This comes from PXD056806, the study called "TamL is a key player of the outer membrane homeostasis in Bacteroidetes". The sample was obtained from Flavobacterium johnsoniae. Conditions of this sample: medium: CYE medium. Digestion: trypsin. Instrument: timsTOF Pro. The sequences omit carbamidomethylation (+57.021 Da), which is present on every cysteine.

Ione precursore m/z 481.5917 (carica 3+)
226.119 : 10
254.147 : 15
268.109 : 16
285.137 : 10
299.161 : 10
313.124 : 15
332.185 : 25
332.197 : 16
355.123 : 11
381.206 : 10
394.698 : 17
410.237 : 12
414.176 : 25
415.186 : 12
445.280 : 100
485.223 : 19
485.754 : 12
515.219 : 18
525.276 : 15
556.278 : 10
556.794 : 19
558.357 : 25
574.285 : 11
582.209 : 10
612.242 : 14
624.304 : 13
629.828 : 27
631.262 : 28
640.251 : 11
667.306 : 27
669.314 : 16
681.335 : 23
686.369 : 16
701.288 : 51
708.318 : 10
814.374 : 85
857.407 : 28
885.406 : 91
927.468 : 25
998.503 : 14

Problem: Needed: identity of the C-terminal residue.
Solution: K, that is, lysine.

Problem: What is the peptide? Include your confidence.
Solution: AIFHETDALIANK, 99%

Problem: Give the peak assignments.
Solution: 445.28 -> y4 | 558.36 -> y5 | 629.83 -> y11^2 | 686.37 -> y12^2 | 332.20 -> b3 | 814.37 -> b7 | 885.41 -> b8 | 998.50 -> b9 | 681.34 -> b6-H2O | 285.14 -> int(FH) | 414.18 -> int(FHE)

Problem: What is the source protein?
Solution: Triosephosphate isomerase (tpiA, A5FE44), residues 100 to 112.

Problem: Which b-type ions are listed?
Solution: b3, b7, b8 and b9.

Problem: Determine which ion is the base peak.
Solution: m/z 445.280: y4, the last 4 residues (IANK), charge 1+.